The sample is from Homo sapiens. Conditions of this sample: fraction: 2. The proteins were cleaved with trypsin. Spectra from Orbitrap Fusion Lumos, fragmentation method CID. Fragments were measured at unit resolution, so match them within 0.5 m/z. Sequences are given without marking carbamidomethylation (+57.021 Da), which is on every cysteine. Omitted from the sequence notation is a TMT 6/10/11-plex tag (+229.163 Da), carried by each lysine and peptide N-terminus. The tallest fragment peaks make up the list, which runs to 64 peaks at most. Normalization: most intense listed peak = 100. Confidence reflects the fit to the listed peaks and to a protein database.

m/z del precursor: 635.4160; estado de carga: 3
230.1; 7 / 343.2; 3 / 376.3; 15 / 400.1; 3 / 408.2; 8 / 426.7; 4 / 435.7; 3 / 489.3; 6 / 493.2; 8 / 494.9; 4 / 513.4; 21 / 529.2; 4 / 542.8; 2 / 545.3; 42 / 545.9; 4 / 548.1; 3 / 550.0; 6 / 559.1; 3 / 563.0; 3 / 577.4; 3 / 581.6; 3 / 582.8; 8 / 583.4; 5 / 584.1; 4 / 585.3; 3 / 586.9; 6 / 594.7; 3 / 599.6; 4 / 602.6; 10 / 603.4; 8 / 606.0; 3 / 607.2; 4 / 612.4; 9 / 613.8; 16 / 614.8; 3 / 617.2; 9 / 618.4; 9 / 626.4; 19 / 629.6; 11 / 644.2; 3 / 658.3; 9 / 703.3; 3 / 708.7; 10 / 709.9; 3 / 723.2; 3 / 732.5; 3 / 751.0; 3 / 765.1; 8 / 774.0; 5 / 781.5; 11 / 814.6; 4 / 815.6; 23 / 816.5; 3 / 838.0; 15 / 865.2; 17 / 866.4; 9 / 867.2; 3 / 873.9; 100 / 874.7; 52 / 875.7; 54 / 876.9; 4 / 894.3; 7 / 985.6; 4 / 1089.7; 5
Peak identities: b1 343.2; y1 376.3; y2 489.3; y5²⁺ 545.3; b4²⁺ 586.9; prec-H2O³⁺ 629.6; b5²⁺ 644.2; b6²⁺ 708.7; y4 732.5; b7²⁺ 765.1; y7²⁺ 781.5; b3 815.6; b3 isotope 816.5; y5 1089.7
First choice: IKDKNELK (confident, 99%)
Molecular formula: C75[13C]16H158N16[15N]4O22
Calculated monoisotopic mass: 1903.2278 Da
Precursor error: -0.8 ppm
Explained intensity: 23%
Bond coverage: 6 of 7
Protein match: Unconventional myosin-Ib (MYO1B, O43795)
Location: 300-307
Organism: Homo sapiens
Observed mass: 1903.226 Da